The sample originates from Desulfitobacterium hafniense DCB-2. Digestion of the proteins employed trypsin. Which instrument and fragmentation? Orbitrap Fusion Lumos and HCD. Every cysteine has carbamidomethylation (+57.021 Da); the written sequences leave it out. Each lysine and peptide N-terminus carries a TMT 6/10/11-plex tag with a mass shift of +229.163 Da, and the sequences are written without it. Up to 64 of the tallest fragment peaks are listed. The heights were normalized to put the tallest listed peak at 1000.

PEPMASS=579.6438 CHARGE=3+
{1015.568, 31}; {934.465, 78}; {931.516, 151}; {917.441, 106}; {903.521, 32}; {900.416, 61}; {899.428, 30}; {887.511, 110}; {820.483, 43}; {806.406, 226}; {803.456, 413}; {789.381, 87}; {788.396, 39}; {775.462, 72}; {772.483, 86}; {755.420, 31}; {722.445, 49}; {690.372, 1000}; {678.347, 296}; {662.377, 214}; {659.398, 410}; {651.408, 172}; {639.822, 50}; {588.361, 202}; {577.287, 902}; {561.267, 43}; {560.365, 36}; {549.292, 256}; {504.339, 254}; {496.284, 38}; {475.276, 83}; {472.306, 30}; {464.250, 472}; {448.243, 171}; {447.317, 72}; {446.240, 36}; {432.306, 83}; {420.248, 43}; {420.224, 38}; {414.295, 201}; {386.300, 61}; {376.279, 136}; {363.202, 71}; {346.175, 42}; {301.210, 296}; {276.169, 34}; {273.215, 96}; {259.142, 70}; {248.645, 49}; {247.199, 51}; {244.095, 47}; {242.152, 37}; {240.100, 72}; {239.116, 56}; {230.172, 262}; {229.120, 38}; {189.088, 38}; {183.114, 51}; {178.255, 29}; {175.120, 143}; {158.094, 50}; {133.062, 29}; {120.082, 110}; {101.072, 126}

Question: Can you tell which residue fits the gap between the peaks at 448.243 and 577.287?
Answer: Peak-to-peak difference 129.044; matches glutamate (E), residue mass 129.043.

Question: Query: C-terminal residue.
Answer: That is arginine (R).

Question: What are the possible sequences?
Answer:
1) W(+31.99)ELLQQVDTSTR | 90%

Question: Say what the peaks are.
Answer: y1 +R at 175.120 | y2 +T at 276.169 | y3 +S at 363.202 | y4 +T at 464.250 | y6 +VD at 678.347 | y7 +Q at 806.406 | y8 +Q at 934.465 | b1 +W(+31.99) at 448.243 | b2 +E at 577.287 | b3 +L at 690.372 | b4 +L at 803.456 | b5 +Q at 931.516 | y1-NH3 at 158.094 | y2-NH3 at 259.142 | y3-NH3 at 346.175 | y4-H2O at 446.240 | y5-H2O at 561.267 | y7-H2O at 788.396 | y7-NH3 at 789.381 | y8-NH3 at 917.441 | a1 at 420.248 | a2 at 549.292 | a3 at 662.377 | a4 at 775.462 | a5 at 903.521 | int. TS at 189.088 | int. LQ at 242.152 | immonium Q at 101.072 | cleaved tag at 230.172

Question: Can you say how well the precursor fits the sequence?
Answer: From the calculated m/z, 579.6387, an error of +8.7 ppm follows.

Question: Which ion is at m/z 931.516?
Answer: The ion at m/z 931.516 is b5, corresponding to the first 5 residues (WELLQ), charge 1+.